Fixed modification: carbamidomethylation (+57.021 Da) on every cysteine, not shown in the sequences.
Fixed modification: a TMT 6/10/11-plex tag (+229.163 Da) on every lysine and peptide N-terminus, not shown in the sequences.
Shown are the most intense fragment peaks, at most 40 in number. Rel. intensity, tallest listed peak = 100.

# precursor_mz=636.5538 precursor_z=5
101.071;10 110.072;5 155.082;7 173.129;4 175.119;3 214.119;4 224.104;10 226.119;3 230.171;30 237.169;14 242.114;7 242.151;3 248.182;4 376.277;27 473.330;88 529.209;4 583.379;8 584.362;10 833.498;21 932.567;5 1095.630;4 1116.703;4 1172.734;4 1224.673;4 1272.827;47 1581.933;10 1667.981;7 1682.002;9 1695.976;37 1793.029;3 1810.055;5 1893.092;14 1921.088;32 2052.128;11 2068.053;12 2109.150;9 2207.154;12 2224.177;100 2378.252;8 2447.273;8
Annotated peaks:
b13 2224.177
y2 473.330
b8 1695.976
b10 1921.088
intact tag 230.171
y1 376.277
b3 833.498
y2++ 237.169
a10 1893.092
b13-NH3 2207.154
b11 2052.128
b7 1581.933
immonium Q 101.071
PGS-H2O internal 224.104
y3-NH3 584.362
b12 2109.150
b15 2378.252
b16-H2O 2447.273
y3-H2O 583.379
PGS internal 242.114
a8 1667.981
PG internal 155.082
b4 932.567
PQMGD internal 529.209
b5 1095.630
b6 1224.673
PQ internal 226.119
b9 1793.029
LQ internal 242.151
Putative IDs:
* MKDVYEKNPQMGDPGSLQPK (prob. 0.99)
PTMs: only the fixed ones
Formula: C129[13C]16H236N30[15N]4O40S2
Monoisotopic mass: 3177.7338 Da
Explained intensity: 83%
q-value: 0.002
Neutral mass: 3177.733 Da
Order not fixed by the main ion series: M1-D3, P14-G15, S16-Q18

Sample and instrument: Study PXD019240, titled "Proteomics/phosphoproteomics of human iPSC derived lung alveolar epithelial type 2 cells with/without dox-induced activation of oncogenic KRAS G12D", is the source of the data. Organism of origin: Homo sapiens. Sample conditions: strain: iPSC line with NKX2-1 GFP and SFTPC tdTomato reporters; material: iPSC-derived alveolar epithelial type 2 cells; genotype: doxycycline-inducible KRAS G12D in AAVS1; extract: whole proteome; tmt mix: doxycycline vs vehicle. Protease: trypsin. Spectra from Q Exactive HF-X. Fragment m/z values are singly charged equivalents where a charge could be assigned, and as recorded otherwise.